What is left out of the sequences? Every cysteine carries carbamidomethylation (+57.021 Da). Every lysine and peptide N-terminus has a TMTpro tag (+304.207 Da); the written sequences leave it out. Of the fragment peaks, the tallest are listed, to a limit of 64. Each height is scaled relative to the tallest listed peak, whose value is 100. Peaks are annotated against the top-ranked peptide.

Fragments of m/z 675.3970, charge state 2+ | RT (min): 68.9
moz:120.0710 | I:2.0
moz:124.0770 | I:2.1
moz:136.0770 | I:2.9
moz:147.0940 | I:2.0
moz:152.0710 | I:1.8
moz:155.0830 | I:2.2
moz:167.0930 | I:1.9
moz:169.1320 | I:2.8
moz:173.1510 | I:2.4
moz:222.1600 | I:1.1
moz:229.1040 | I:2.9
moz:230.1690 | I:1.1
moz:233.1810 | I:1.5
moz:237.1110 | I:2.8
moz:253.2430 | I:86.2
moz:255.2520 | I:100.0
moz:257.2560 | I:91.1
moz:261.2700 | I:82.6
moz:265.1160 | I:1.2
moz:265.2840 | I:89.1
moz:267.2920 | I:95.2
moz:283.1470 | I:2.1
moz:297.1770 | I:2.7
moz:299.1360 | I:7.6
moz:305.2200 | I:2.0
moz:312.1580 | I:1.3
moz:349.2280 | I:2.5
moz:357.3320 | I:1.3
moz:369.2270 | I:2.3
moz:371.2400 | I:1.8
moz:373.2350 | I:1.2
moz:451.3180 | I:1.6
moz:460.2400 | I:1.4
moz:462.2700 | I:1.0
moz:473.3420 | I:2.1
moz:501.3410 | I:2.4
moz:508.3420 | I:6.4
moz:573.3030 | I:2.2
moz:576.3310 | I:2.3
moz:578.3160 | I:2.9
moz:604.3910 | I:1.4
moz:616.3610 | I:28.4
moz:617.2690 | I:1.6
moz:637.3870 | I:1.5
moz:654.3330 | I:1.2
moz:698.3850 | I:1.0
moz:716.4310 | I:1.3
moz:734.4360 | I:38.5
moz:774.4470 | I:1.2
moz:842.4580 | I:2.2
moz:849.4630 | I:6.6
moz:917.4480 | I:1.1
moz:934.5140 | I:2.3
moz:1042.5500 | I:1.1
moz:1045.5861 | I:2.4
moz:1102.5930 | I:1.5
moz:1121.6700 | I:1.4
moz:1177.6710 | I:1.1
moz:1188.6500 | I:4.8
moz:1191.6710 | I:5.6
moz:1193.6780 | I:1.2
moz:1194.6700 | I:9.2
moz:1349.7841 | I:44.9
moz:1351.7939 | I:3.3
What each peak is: {"y1": 451.3180, "a2": 473.3420, "b2": 501.3410, "y2": 508.3420, "b3": 616.3610, "y3": 637.3870, "y4-H2O": 716.4310, "y4": 734.4360, "b5": 842.4580, "y5": 849.4630, "p": 1349.7841}
Peptide matches:
1) PVDPEGK [0.80]
Measured neutral mass: 1348.779 Da

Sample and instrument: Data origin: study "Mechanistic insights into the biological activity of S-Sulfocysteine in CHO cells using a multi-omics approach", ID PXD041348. This one is from Cricetulus griseus. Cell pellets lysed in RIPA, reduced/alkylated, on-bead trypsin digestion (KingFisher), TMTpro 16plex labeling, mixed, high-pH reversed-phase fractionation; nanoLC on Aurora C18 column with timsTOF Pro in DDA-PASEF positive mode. Conditions of this sample: run type: fraction series; strain: CHO-K1 GS; material: cells; extract: tryptic peptides, high pH reversed-phase fraction; fraction: fraction 2. The peptides result from digestion with trypsin. Tandem mass spectra were obtained on timsTOF Pro.